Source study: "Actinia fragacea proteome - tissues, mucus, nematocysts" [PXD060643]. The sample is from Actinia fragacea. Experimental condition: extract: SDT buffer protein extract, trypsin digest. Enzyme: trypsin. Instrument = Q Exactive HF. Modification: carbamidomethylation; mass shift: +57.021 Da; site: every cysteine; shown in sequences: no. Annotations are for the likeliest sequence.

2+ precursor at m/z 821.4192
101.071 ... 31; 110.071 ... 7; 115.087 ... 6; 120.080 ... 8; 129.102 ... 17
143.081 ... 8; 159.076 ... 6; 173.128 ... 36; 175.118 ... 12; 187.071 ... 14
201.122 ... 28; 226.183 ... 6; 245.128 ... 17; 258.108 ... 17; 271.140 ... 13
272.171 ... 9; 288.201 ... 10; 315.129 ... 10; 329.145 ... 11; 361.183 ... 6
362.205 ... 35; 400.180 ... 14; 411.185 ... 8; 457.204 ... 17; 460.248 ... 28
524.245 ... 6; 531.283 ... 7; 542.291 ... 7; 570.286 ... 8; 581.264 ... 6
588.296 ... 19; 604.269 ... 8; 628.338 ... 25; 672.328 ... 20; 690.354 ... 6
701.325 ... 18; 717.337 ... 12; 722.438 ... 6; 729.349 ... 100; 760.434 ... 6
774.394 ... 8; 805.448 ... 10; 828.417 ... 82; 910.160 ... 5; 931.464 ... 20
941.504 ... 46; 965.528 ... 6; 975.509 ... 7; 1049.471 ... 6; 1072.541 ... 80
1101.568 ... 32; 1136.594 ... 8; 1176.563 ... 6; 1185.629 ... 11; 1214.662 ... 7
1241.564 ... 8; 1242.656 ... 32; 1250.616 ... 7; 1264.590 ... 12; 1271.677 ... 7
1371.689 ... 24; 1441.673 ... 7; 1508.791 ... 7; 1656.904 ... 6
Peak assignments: y_1 +R = 175.12, y_2 +P = 272.17, y_4 +TS = 460.25, y_6 +PD = 672.33, y_7 +G = 729.35, y_8 +V = 828.42, y_9 +I = 941.50, y_10 +M = 1072.54, y_11 +I = 1185.63, y_12 +G = 1242.66, y_13 +E = 1371.69, b_2 +AA = 143.08, b_3 +Q = 271.14, b_4 +E = 400.18, b_5 +G = 457.20, b_6 +I = 570.29, b_7 +M = 701.33, a_2 = 115.09, a_6 = 542.29, internal EG-CO = 159.08, internal EG = 187.07, internal IM = 245.13, internal QE = 258.11, internal QEG = 315.13, internal AQE = 329.15, immonium Q = 101.07
Leading candidate: AAQEGIMIVGPDTSPR
Posterior probability: 0.99
Modifications: none | Monoisotopic mass: 1640.8192 Da | Bond coverage: 12 of 15 | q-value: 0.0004 | Protein: S-formylglutathione hydrolase (LOC116303122, A0A6P8IPS6) | Termini: one end was not made by the enzyme | Order not fixed by the main ion series: P11-D12, T13-S14